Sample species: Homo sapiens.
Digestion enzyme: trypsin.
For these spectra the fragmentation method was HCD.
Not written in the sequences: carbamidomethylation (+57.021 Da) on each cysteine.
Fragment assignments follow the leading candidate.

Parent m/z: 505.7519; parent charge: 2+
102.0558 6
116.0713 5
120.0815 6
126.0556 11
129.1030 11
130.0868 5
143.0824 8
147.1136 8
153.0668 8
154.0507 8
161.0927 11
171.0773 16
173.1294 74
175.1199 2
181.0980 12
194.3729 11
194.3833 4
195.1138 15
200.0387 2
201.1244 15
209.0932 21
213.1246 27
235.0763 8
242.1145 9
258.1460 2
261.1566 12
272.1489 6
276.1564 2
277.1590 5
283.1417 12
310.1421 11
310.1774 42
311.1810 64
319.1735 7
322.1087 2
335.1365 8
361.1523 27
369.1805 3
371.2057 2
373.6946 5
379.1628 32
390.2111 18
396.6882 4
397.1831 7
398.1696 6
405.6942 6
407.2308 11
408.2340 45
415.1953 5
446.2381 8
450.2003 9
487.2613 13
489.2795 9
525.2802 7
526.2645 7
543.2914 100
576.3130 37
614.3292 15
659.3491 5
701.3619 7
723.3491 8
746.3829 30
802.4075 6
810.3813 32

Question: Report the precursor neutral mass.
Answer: Using (m/z − 1.00728) × 2, the mass is 1009.489 Da.

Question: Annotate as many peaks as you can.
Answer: 129.1030 y1-H2O, 130.0868 y1-NH3, 147.1136 y1, 181.0980 a2, 209.0932 b2, 261.1566 y2, 272.1489 y5++, 283.1417 PGQ internal, 310.1421 b3, 371.2057 y3-H2O, 379.1628 b4-H2O, 397.1831 PGQN internal, 446.2381 y4, 450.2003 b5-H2O, 526.2645 y5-NH3, 543.2914 y5, 614.3292 y6, 701.3619 y7, 802.4075 y8

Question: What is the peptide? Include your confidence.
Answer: [Gln->pyro-Glu]-QPTSAPGQNK
Conf.: very strong

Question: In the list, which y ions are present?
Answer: y1, y2, y4, y5, y6, y7 and y8.